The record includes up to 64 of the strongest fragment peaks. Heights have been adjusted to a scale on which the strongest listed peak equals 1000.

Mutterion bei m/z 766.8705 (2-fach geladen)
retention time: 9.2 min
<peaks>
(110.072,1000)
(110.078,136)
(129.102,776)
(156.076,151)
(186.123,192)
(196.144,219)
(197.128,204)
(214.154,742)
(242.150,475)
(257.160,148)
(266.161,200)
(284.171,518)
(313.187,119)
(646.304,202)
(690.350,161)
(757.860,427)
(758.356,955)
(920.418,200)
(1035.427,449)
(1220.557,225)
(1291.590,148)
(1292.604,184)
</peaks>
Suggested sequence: QLAGKDDDAATYHK
Estimated probability: 90%
PTMs: none
Molecular formula: C65H101N19O24
Cleavages seen: 6 of 13
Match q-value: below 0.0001
Explained peaks: 110.072 [imm(H)], 129.102 [y1-18], 186.123 [GK internal], 214.154 [a2], 242.150 [b2], 257.160 [AGK internal], 266.161 [y2-18], 284.171 [y2], 313.187 [b3], 646.304 [y12^2], 690.350 [y6], 757.860 [precursor-18^2], 758.356 [precursor-17^2], 920.418 [y8], 1035.427 [y9], 1220.557 [y11], 1291.590 [y12], 1292.604 [y12 isotope]

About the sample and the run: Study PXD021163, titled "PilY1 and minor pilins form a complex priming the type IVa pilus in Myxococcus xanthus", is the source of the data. Organism of origin: Myxococcus xanthus DK 1622. Conditions of this sample: strain: DK1622 derivative. The protease here was trypsin. Analysis was carried out on Q Exactive.